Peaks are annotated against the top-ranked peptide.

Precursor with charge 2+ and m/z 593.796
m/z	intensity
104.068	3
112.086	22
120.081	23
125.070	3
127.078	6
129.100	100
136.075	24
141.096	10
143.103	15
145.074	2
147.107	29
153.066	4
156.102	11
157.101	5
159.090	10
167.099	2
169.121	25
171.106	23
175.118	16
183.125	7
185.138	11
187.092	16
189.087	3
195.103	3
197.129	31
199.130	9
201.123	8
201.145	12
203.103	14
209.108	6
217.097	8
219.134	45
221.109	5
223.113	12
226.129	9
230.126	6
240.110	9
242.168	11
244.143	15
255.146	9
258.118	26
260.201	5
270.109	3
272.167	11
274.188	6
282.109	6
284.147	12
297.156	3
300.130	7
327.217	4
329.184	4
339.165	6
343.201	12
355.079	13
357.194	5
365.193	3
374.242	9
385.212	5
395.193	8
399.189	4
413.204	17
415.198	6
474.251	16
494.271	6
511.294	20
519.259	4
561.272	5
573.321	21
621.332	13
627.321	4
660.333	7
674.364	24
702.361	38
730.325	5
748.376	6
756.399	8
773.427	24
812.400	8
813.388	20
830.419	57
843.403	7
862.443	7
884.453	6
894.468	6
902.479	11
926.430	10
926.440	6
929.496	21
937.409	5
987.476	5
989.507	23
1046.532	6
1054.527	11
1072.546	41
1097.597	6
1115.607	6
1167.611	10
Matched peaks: 175.118 y1, 272.167 y2, 474.251 y4, 573.321 y5, 702.361 y6, 830.419 y7, 929.496 y8, 255.146 y2-NH3, 812.400 y7-H2O, 813.388 y7-NH3, 339.165 b4-H2O, 112.086 immonium R-NH3
Potential peptides:
#1 EGAVQEVMAPR 99%
Mods: none; Intensity explained: 20%; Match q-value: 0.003; Stretches of unproven order: E1-A3, M8-A9

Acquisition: For digestion, trypsin was used.